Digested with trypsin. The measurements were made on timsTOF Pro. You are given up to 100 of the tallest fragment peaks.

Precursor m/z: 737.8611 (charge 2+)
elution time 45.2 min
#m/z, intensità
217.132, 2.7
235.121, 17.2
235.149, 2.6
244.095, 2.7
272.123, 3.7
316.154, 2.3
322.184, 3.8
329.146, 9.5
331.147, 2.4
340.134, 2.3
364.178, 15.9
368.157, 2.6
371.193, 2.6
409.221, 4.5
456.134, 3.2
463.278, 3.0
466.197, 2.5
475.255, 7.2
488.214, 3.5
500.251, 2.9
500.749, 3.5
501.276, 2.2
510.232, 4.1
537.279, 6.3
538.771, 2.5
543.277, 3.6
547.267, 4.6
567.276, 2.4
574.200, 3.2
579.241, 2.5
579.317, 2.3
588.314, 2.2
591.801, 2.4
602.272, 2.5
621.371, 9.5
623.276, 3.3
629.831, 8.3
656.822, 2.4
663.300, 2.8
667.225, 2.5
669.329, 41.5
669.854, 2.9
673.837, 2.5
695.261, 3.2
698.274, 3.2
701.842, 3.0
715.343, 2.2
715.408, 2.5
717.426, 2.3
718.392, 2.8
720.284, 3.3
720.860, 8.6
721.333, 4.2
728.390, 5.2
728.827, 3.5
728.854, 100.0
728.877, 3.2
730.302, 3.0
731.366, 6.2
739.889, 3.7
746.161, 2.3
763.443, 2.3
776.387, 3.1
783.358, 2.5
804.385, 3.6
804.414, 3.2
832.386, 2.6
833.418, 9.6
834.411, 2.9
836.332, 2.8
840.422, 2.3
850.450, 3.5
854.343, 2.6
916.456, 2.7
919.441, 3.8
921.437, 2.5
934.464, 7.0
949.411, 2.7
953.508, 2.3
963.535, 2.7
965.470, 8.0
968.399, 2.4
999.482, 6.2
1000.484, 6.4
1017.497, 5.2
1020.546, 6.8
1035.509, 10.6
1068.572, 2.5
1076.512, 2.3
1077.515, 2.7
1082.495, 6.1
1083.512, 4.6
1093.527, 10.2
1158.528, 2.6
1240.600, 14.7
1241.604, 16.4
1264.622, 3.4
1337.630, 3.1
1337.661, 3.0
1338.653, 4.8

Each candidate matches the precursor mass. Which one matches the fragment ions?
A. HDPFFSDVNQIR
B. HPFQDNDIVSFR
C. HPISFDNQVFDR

The answer is B. The counts of b and y ions that match are 2 for A, 12 for B and 4 for C.

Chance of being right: 0.99
Peak labels: 322.184 (y2) | 409.221 (y3) | 621.371 (y5) | 850.450 (y7) | 965.470 (y8) | 1093.527 (y9) | 547.267 (y9++) | 1240.600 (y10) | 1337.661 (y11) | 669.329 (y11++) | 235.121 (b2) | 854.343 (b7) | 718.392 (y6-H2O) | 833.418 (y7-NH3) | 1076.512 (y9-NH3) | 364.178 (b3-H2O) | 836.332 (b7-H2O) | 949.411 (b8-H2O) | 728.854 (parent-H2O++) | 244.095 (int(QD)) | 488.214 (int(PFQD)) | 1077.515 (y9-NH3 M+1) | 1241.604 (y10 M+1)